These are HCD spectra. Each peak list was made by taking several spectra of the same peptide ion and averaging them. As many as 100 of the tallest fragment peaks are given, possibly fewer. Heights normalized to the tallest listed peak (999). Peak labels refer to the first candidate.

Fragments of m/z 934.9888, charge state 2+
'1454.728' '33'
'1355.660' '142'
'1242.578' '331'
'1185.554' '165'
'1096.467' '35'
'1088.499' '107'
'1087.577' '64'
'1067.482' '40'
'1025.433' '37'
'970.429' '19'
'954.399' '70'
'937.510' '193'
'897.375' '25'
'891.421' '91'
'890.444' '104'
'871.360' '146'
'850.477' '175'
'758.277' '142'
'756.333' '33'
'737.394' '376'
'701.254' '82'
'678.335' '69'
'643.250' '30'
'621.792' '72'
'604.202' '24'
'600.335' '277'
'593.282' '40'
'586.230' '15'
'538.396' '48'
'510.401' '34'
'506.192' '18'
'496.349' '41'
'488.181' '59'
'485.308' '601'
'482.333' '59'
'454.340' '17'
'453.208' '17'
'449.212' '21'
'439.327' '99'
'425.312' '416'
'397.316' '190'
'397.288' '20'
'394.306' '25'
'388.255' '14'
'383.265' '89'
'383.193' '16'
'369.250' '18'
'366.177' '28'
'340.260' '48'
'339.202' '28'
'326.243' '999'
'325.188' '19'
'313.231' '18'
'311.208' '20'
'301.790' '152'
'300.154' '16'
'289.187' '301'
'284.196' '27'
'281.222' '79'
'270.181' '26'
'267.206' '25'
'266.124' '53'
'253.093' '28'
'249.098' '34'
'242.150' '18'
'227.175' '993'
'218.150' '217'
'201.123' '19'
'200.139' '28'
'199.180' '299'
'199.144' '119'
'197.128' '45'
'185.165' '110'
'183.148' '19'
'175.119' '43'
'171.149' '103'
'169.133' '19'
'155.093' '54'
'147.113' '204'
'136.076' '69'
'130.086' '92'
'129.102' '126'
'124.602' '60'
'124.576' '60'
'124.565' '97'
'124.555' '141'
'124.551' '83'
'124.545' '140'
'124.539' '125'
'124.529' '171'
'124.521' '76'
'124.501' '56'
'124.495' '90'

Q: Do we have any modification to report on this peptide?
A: Yes. On the peptide: carbamidomethylation on C8 and phosphorylation on S9.

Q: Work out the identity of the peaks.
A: 147.113 -> y1 +K | 218.150 -> y2 +A | 289.187 -> y3 +A | 388.255 -> y4 +V | 485.308 -> y5 +P | 600.335 -> y6 +D | 737.394 -> y7 +H | 850.477 -> y8 +I | 227.175 -> b2 +LL | 326.243 -> b3 +V | 425.312 -> b4 +V | 538.396 -> b5 +I | 129.102 -> y1-18 | 130.086 -> y1-17 | 200.139 -> y2-18 | 201.123 -> y2-17 | 199.180 -> a2 | 397.316 -> a4 | 510.401 -> a5 | 169.133 -> PV-28 internal | 171.149 -> VV-28 internal | 197.128 -> PV internal | 199.144 -> VV internal | 242.150 -> VAA internal | 253.093 -> HD internal | 270.181 -> VIG internal | 339.202 -> PVAA internal | 366.177 -> IHD internal | 369.250 -> VVIG internal | 383.193 -> DPVA internal | 449.212 -> HDPV internal

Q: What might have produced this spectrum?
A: LLVVIGPC(cam)S(ph)IHDPVAAK
Confidence in the match: 99%

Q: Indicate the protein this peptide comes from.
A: Phospho-2-dehydro-3-deoxyheptonate aldolase, Phe-sensitive (aroG, P0AB91), residues 54 to 70.

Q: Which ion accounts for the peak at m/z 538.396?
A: mz=538.396; ion=b5; description=the first 5 residues (LLVVI), charge 1+